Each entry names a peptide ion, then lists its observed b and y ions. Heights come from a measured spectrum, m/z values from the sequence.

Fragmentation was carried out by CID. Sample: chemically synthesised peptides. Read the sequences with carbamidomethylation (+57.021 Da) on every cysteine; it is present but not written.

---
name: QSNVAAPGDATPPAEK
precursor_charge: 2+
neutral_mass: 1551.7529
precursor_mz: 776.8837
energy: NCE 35
data:
  330.141: 2  # b3
  429.209: 5  # b4
  443.219: 3  # y9++
  491.746: 2  # y10++
  500.246: 5  # b5
  541.298: 30  # y5
  562.783: 1  # y12++
  571.283: 20  # b6
  612.317: 2  # y13++
  642.346: 4  # y6
  669.338: 2  # y14++
  712.854: 2  # y15++
  713.383: 5  # y7
  840.385: 2  # b9
  885.431: 2  # y9
  911.422: 3  # b10
  982.484: 100  # y10
  1012.469: 13  # b11
  1053.521: 27  # y11
  1124.558: 23  # y12
  1223.627: 2  # y13
  1277.612: 2  # b14
  1337.670: 2  # y14
  1406.655: 1  # b15

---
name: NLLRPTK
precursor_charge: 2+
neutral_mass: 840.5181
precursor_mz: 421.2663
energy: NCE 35
data:
  147.113: 3  # y1
  228.134: 17  # b2
  307.703: 4  # y5++
  341.218: 9  # b3
  345.213: 11  # y3
  364.245: 18  # y6++
  497.319: 13  # b4
  501.314: 28  # y4
  614.398: 100  # y5
  695.420: 10  # b6
  727.482: 2  # y6

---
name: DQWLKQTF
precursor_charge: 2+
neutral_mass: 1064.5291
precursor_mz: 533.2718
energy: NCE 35
data:
  166.086: 28  # y1
  244.093: 47  # b2
  267.134: 23  # y2
  395.193: 13  # y3
  400.208: 1  # b6++
  411.729: 4  # y6++
  430.172: 49  # b3
  450.732: 63  # b7++
  475.758: 14  # y7++
  523.287: 62  # y4
  543.256: 32  # b4
  636.372: 53  # y5
  671.351: 8  # b5
  799.410: 37  # b6
  822.451: 99  # y6
  900.457: 100  # b7

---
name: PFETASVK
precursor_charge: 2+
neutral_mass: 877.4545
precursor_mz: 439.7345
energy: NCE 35
data:
  147.113: 4  # y1
  245.128: 24  # b2
  246.181: 9  # y2
  333.213: 3  # y3
  374.171: 11  # b3
  391.208: 4  # y7++
  404.250: 6  # y4
  475.219: 3  # b4
  505.298: 23  # y5
  546.256: 4  # b5
  633.288: 4  # b6
  634.341: 100  # y6
  732.356: 1  # b7
  781.409: 50  # y7

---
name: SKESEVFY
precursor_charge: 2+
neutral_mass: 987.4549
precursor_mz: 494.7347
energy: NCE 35
data:
  182.081: 36  # y1
  216.134: 8  # b2
  329.150: 56  # y2
  330.664: 9  # b6++
  345.177: 2  # b3
  404.198: 14  # b7++
  428.218: 14  # y3
  432.209: 6  # b4
  557.261: 5  # y4
  561.251: 22  # b5
  644.293: 2  # y5
  660.320: 57  # b6
  773.335: 11  # y6
  807.388: 100  # b7

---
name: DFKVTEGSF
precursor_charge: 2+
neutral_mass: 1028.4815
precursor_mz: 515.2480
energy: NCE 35
data:
  166.086: 45  # y1
  253.118: 15  # y2
  263.103: 30  # b2
  310.140: 27  # y3
  384.200: 4  # y7++
  391.198: 27  # b3
  432.709: 21  # b8++
  439.182: 47  # y4
  457.735: 4  # y8++
  490.266: 34  # b4
  540.230: 30  # y5
  591.314: 55  # b5
  639.298: 64  # y6
  720.356: 59  # b6
  767.393: 100  # y7
  777.378: 16  # b7
  864.410: 86  # b8

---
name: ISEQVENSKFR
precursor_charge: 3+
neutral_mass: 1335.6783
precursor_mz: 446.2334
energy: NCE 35
data:
  201.123: 8  # b2
  326.182: 4  # y5++
  390.704: 7  # y6++
  440.238: 8  # y7++
  458.225: 1  # b4
  504.267: 9  # y8++
  557.293: 1  # b5
  568.788: 41  # y9++
  612.304: 100  # y10++

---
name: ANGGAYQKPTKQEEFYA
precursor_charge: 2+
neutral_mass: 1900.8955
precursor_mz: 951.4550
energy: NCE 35
data:
  371.167: 2  # b5
  400.187: 2  # y3
  444.222: 1  # b9++
  529.229: 1  # y4
  534.231: 3  # b6
  658.272: 2  # y5
  662.289: 16  # b7
  687.344: 6  # b13++
  751.865: 16  # b14++
  766.375: 4  # y12++
  786.330: 8  # y6
  790.384: 14  # b8
  801.894: 2  # y13++
  825.400: 71  # b15++
  830.404: 7  # y14++
  858.915: 25  # y15++
  887.437: 8  # b9
  906.931: 100  # b16++
  914.425: 7  # y7
  915.936: 20  # y16++
  988.485: 22  # b10
  1112.526: 50  # y9
  1116.580: 16  # b11
  1240.621: 20  # y10
  1244.638: 7  # b12
  1368.679: 2  # y11
  1373.681: 11  # b13
  1502.723: 7  # b14
  1531.743: 1  # y12
  1649.792: 2  # b15

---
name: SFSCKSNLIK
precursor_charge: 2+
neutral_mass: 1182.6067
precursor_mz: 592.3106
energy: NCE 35
data:
  235.108: 10  # b2
  260.197: 8  # y2
  305.636: 1  # b5++
  322.140: 8  # b3
  349.152: 1  # b6++
  351.729: 1  # y6++
  373.281: 4  # y3
  431.744: 14  # y7++
  462.716: 9  # b8++
  475.260: 100  # y8++
  482.170: 4  # b4
  487.324: 9  # y4
  519.258: 7  # b9++
  548.795: 18  # y9++
  574.356: 77  # y5
  610.265: 5  # b5
  697.297: 6  # b6
  702.451: 25  # y6
  811.340: 7  # b7
  862.482: 24  # y7
  924.424: 34  # b8
  949.514: 49  # y8
  1037.508: 54  # b9

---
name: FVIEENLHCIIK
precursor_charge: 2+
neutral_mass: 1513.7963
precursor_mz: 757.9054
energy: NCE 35
data:
  247.144: 9  # b2
  260.197: 5  # y2
  360.228: 4  # b3
  373.281: 4  # y3
  489.271: 4  # b4
  491.753: 2  # b8++
  513.774: 6  # y8++
  533.312: 32  # y4
  571.769: 2  # b9++
  578.295: 13  # y9++
  618.313: 4  # b5
  628.311: 2  # b10++
  634.837: 100  # y10++
  670.370: 38  # y5
  684.853: 13  # b11++
  732.356: 4  # b6
  783.455: 11  # y6
  845.440: 8  # b7
  897.497: 31  # y7
  982.499: 23  # b8
  1026.540: 35  # y8
  1142.530: 8  # b9
  1155.583: 37  # y9
  1255.614: 16  # b10
  1268.667: 28  # y10
  1368.698: 21  # b11

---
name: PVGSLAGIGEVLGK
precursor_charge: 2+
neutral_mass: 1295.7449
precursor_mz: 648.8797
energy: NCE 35
data:
  197.128: 7  # b2
  204.134: 7  # y2
  254.150: 10  # b3
  317.218: 11  # y3
  341.182: 11  # b4
  358.221: 1  # y7++
  386.732: 1  # y8++
  416.287: 11  # y4
  422.250: 2  # y9++
  454.266: 13  # b5
  522.308: 2  # y11++
  525.303: 28  # b6
  545.329: 7  # y5
  550.819: 5  # y12++
  582.325: 11  # b7
  600.353: 10  # y13++
  602.351: 55  # y6
  695.409: 20  # b8
  715.435: 17  # y7
  752.430: 5  # b9
  772.456: 100  # y8
  843.493: 91  # y9
  881.473: 11  # b10
  956.578: 24  # y10
  980.541: 11  # b11
  1043.609: 11  # y11
  1093.625: 15  # b12
  1100.631: 88  # y12
  1150.647: 3  # b13
  1199.699: 7  # y13